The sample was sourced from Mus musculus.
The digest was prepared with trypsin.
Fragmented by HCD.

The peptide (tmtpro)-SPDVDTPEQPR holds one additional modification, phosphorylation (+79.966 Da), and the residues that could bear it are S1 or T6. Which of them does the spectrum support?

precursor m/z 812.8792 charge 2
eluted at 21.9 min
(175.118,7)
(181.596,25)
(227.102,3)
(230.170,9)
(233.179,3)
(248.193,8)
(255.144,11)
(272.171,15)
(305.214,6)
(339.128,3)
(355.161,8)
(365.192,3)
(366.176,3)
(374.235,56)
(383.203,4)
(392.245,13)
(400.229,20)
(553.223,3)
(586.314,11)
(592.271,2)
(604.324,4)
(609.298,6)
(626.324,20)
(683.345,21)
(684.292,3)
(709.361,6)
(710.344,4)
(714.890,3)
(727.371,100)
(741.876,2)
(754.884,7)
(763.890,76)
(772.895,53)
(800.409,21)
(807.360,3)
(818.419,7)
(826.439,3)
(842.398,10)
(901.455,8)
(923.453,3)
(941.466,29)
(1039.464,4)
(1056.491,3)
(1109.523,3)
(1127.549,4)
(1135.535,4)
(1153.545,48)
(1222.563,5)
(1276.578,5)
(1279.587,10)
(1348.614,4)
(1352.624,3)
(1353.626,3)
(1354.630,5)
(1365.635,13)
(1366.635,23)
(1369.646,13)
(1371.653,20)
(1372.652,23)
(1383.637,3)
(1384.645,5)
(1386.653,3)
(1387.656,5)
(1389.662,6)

The modification resides on S1; written in full, (tmtpro)-S(ph)PDVDTPEQPR. Localization to S1 is in line with y6 at 727.371, y8 at 941.466 and y10 at 1153.545; localization to T6 is not.

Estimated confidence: 0.99
Peak labels: 175.118 is y1; 227.102 is int. PE; 255.144 is y2-NH3; 272.171 is y2; 305.214 is intact tag; 355.161 is int. PEQ; 383.203 is y3-NH3; 400.229 is y3; 586.314 is b3-H3PO4; 609.298 is y5-NH3; 626.324 is y5; 684.292 is b3; 709.361 is y6-H2O; 710.344 is y6-NH3; 727.371 is y6; 763.890 is parent-H3PO4 2+; 800.409 is b5-H3PO4; 842.398 is y7; 901.455 is b6-H3PO4; 923.453 is y8-H2O; 941.466 is y8; 1039.464 is y9-NH3; 1056.491 is y9; 1127.549 is b8-H3PO4; 1135.535 is y10-H2O; 1153.545 is y10